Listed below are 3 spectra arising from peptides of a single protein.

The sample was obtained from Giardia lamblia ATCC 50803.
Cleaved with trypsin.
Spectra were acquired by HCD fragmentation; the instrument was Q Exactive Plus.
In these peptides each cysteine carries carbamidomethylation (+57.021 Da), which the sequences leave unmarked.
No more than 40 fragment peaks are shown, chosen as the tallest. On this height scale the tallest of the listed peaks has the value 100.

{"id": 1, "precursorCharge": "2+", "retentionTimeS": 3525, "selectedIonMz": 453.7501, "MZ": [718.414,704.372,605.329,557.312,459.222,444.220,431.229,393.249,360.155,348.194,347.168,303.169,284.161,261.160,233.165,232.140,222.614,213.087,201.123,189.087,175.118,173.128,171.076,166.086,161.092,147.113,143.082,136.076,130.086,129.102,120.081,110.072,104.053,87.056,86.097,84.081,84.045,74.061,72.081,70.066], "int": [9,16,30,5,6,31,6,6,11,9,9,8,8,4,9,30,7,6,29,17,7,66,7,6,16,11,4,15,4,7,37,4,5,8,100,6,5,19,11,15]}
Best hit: TSLPDFVK
Confidence in the match: almost certain, 99%
Marked peaks: {"147.11": "y_1", "393.25": "y_3", "605.33": "y_5", "303.17": "y_5 2+", "718.41": "y_6", "189.09": "b_2", "129.10": "y_1-H2O", "130.09": "y_1-NH3", "171.08": "b_2-H2O", "284.16": "b_3-H2O", "74.06": "a_1", "161.09": "a_2", "173.13": "int(SL-CO)", "201.12": "int(SL)", "213.09": "int(PD)", "360.16": "int(PDF)", "459.22": "int(PDFV)", "70.07": "immonium P", "72.08": "immonium V", "84.08": "immonium K-NH3", "86.10": "immonium L/I", "120.08": "immonium F"}

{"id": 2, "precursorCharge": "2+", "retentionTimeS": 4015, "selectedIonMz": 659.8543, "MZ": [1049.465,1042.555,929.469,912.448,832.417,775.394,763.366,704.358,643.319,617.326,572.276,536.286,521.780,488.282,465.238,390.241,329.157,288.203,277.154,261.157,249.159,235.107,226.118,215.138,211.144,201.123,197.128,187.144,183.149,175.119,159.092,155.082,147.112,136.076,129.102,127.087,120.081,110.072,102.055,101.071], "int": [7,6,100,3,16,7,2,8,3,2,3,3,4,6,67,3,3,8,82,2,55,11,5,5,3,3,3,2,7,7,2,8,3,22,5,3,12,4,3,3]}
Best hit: YLIPGASEAELR
Confidence in the match: almost certain, 99%
Marked peaks: {"175.12": "y_1", "288.20": "y_2", "488.28": "y_4", "617.33": "y_5", "704.36": "y_6", "775.39": "y_7", "832.42": "y_8", "929.47": "y_9", "465.24": "y_9 2+", "1042.56": "y_10", "521.78": "y_10 2+", "277.15": "b_2", "390.24": "b_3", "912.45": "y_9-NH3", "249.16": "a_2", "127.09": "int(PG-CO)", "155.08": "int(PG)", "183.15": "int(IP-CO)", "211.14": "int(IP)", "226.12": "int(PGA)", "102.06": "immonium E", "136.08": "immonium Y"}

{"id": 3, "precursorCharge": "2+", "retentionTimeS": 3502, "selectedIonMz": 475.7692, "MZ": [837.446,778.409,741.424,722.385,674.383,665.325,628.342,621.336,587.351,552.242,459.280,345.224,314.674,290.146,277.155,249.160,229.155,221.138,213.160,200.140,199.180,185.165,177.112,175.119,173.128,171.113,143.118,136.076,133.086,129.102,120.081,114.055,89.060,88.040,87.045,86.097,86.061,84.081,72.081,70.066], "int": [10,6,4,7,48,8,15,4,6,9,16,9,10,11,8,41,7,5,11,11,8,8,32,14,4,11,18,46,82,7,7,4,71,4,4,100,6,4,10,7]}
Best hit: LYSLEGIR
Confidence in the match: almost certain, 99%
Marked peaks: {"175.12": "y_1", "345.22": "y_3", "587.35": "y_5", "674.38": "y_6", "837.45": "y_7", "277.16": "b_2", "249.16": "a_2", "143.12": "int(GI-CO)", "171.11": "int(GI)", "86.10": "immonium L/I", "136.08": "immonium Y"}

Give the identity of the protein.
Uncharacterized protein (GL50803_009183, A8BEW2, Giardia intestinalis).